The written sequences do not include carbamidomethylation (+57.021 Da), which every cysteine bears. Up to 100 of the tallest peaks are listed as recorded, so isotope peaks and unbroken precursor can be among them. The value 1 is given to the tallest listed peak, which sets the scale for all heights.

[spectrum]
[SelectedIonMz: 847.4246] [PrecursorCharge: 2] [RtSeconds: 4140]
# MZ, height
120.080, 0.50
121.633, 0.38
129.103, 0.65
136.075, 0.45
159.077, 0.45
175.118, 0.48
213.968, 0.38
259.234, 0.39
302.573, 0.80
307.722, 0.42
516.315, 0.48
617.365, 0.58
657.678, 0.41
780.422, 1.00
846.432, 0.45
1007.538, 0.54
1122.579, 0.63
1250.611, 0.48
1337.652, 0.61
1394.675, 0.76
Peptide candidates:
- DALGSQDNLYTVIER [0.99]
Mods: none
Elemental formula: C72H116N20O27
Calculated monoisotopic mass: 1692.8319 Da
Bond coverage: 9 of 14
Residues the ladder does not order: D1-L3, N8-L9, V12-E14
Fragment assignments: imm. Y (136.075), a2 (159.077), y1 (175.118), y4 (516.315), y5 (617.365), y6 (780.422), y8 (1007.538), y9 (1122.579), y10 (1250.611), y11 (1337.652), y12 (1394.675)

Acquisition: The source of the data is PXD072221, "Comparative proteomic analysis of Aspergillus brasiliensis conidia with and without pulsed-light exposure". organism=Aspergillus brasiliensis CBS 101740. Recorded for this sample: strain: CBS 101740; material: conidia; treatment: pulsed light; dose: 1.24 J/cm2. The protease used was trypsin. Instrument used: Q Exactive HF.